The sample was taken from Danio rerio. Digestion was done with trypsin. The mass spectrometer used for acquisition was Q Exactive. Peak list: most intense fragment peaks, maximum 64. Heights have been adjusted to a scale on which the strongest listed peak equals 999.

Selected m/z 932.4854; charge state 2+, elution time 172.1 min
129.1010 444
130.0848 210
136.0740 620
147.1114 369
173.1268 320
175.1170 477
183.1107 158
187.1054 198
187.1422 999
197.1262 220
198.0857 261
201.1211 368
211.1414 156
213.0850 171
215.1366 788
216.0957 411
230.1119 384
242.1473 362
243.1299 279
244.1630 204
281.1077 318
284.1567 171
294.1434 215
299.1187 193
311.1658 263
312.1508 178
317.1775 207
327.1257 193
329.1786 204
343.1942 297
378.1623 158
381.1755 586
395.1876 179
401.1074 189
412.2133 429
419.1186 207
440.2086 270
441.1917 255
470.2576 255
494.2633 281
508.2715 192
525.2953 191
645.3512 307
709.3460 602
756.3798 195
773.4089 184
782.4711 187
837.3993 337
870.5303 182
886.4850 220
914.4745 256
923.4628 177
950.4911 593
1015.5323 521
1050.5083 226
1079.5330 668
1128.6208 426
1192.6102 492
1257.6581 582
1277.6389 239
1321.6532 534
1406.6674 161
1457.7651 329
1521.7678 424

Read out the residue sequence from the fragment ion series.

The precursor appears at m/z 932.4854 with charge 2+; its neutral mass is 1862.956 Da.

y series, reading in from the C-terminus, initial value water plus a proton (19.018):
y1 147.1114: +128.0936 = K
y2 294.1434: +147.0320 = M(+15.99)
y3 381.1755: +87.0321 = S
y4 494.2633: +113.0878 = L/I
y6 709.3460: +215.0827 = maybe N + T, or Q + S; order not shown
y7 837.3993: +128.0533 = Q
y8 950.4911: +113.0918 = L/I
y9 1079.5330: +129.0419 = E
y10 1192.6102: +113.0772 = L/I
y11 1321.6532: +129.0430 = E
y13 1521.7678: +200.1146 = maybe L/I + S, or T + V; order not shown
The last y ion falls 342.20 short of MH+, which corresponds to maybe R + W; order not shown

b ions: N-terminus first, starting mass one proton (1.007):
b2 215.1366: +214.1293 = maybe L/I + T; order not shown
b3 343.1942: +128.0576 = Q
b? 914.4745: +571.2803 = an open gap

From these steps alone: (214.1293 Da)Q(200.1146 Da)ELELQ(215.0827 Da)LSM[+15.9949]K. L = Leu or Ile.

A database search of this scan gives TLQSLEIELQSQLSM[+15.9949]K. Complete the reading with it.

TL accounts for the 214.1293 gap (calc. 214.132).
SL accounts for the 200.1146 gap (calc. 200.116).
SQ accounts for the 215.0827 gap (calc. 215.091).
Its calculated mass is 1862.966 Da, and the precursor gives 1862.956.

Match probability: 0.90
Labelled peaks: 129.1010 = y1-H2O, 130.0848 = y1-NH3, 147.1114 = y1, 173.1268 = int(SL-CO), 183.1107 = int(SL-H2O), 187.1422 = a2, 197.1262 = b2-H2O, 198.0857 = int(QS-H2O), 201.1211 = int(SL), 215.1366 = b2, 216.0957 = int(QS), 242.1473 = int(LQ), 243.1299 = int(LE), 294.1434 = y2, 311.1658 = int(LQS-H2O), 317.1775 = y3-CH4SO, 329.1786 = int(LQS), 343.1942 = b3, 381.1755 = y3, 412.2133 = b4-H2O, 494.2633 = y4, 525.2953 = b5-H2O, 645.3512 = y6-CH4SO, 709.3460 = y6, 773.4089 = y7-CH4SO, 837.3993 = y7, 886.4850 = a8, 914.4745 = b8, 950.4911 = y8, 1015.5323 = y9-CH4SO, 1079.5330 = y9, 1128.6208 = y10-CH4SO, 1192.6102 = y10, 1257.6581 = y11-CH4SO, 1321.6532 = y11, 1457.7651 = y13-CH4SO, 1521.7678 = y13